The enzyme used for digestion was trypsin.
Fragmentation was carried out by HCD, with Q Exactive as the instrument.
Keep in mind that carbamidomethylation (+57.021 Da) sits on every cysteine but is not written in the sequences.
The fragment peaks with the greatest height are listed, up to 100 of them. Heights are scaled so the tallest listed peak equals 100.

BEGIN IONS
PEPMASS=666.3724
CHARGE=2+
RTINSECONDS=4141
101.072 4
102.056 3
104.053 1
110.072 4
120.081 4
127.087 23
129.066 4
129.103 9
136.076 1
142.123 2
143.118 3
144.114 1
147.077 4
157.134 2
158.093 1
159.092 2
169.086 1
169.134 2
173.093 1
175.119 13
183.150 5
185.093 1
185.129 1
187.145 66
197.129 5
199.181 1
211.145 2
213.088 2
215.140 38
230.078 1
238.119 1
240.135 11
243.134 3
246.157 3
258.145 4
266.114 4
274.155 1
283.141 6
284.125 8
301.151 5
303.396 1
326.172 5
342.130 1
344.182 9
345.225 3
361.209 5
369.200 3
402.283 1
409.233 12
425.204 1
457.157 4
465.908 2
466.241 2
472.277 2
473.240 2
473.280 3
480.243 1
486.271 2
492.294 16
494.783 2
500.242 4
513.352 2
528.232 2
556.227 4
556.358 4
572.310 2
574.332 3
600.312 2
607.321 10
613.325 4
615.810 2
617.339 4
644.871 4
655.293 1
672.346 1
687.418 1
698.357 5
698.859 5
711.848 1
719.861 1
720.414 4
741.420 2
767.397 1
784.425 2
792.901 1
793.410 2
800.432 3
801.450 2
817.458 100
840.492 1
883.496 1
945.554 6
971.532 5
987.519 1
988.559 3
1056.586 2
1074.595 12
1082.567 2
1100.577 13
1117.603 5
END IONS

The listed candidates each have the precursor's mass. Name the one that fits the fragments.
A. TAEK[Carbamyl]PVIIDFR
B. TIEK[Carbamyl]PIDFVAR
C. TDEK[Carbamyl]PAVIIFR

TIEK[Carbamyl]PIDFVAR, labeled B. Matching the b and y ions to the spectrum gives 3 for A, 13 for B and 1 for C.

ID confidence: 90%
Fragment assignments: imm E at 102.056; imm F at 120.081; y1-NH3 at 158.093; y1 at 175.119; int PI-CO at 183.150; a2 at 187.145; b2-H2O at 197.129; int PI at 211.145; b2 at 215.140; int IE at 243.134; y2 at 246.157; int EK[Carbamyl]-H2O at 283.141; int EK[Carbamyl] at 301.151; b3-H2O at 326.172; b3 at 344.182; y3 at 345.225; y7^2 at 409.233; int PIDF at 473.240; y8-NH3^2 at 486.271; y4 at 492.294; y8^2 at 494.783; int PIDFV at 572.310; y5 at 607.321; y7-NH3 at 800.432; y7 at 817.458; y8-NH3 at 971.532; b8 at 987.519; y8 at 988.559; y9-NH3 at 1100.577; y9 at 1117.603